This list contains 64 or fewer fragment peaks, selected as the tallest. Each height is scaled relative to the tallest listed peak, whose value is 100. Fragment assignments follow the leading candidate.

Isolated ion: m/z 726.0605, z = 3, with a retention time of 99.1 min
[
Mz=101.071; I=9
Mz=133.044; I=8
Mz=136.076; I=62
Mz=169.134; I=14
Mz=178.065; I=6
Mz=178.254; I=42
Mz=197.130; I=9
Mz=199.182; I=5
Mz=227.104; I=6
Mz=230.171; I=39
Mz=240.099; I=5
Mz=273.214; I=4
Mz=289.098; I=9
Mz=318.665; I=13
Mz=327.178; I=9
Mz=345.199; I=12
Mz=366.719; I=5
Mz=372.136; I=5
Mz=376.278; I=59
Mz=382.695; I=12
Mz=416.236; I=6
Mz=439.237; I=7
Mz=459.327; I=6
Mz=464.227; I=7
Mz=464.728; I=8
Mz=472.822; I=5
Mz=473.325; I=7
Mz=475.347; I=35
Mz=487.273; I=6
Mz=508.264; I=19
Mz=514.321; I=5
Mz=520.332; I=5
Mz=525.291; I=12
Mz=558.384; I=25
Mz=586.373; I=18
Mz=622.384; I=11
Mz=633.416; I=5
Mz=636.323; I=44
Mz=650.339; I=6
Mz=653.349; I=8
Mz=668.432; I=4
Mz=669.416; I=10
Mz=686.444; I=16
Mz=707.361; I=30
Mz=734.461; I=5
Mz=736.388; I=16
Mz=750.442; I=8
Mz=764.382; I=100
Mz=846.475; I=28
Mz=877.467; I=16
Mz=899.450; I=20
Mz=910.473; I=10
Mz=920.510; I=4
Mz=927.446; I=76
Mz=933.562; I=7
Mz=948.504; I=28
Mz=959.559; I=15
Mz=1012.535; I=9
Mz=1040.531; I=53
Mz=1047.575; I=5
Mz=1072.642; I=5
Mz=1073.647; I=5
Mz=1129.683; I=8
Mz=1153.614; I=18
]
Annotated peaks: y1 +K(+229.16) (376.278) | y2 +V (475.347) | y3 +M(+15.99) (622.384) | y4 +Q (750.442) | y5 +C(+57.02) (910.473) | b1 +(+229.16)-D (345.199) | b2 +Y (508.264) | b3 +Q (636.323) | b4 +Q (764.382) | b5 +Y (927.446) | b6 +L (1040.531) | b7 +I (1153.614) | y3-CH4SO (558.384) | y4-CH4SO (686.444) | y5-CH4SO (846.475) | y6-CH4SO (959.559) | y7-CH4SO (1072.642) | a4 (736.388) | a5 (899.450) | a6 (1012.535) | internal-C(+57.02)Q (289.098) | immonium Q (101.071) | immonium C(cam) (133.044) | immonium Y (136.076) | whole tag (230.171) | y7-CH4SO M+1 (1073.647)
Candidates, best first:
#1 (+229.16)-DYQQYLIIC(+57.02)QM(+15.99)VK(+229.16): 99%
Modified residues: a TMT 6/10/11-plex tag on the N-terminus, carbamidomethylation on C9, oxidation on M11 and a TMT 6/10/11-plex tag on K13 | Molecular formula: C92[13C]8H160N20[15N]2O27S2 | Error: +5.6 ppm | Share of listed intensity explained: 66% | Cleavages seen: 12 of 12 | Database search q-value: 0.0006 | Protein: Pantothenate synthetase (panC, B8FZE0) | Position in protein: 150-162 | Organism: Desulfitobacterium hafniense | Observed mass: 2175.160 Da | Order not shown by the fragments: none

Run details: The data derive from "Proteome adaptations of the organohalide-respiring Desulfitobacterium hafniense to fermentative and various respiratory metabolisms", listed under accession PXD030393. organism=Desulfitobacterium hafniense DCB-2. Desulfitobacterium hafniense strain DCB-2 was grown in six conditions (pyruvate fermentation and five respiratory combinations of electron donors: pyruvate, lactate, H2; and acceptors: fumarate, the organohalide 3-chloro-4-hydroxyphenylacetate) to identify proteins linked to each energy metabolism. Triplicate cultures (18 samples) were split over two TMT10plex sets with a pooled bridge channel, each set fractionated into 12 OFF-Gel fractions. Experimental condition: strain: DCB-2; material: cells; extract: OFF-Gel peptide fraction; fraction: 06. The peptides come from proteins digested with trypsin. Fragment spectra were generated by HCD and measured on Orbitrap Fusion Lumos.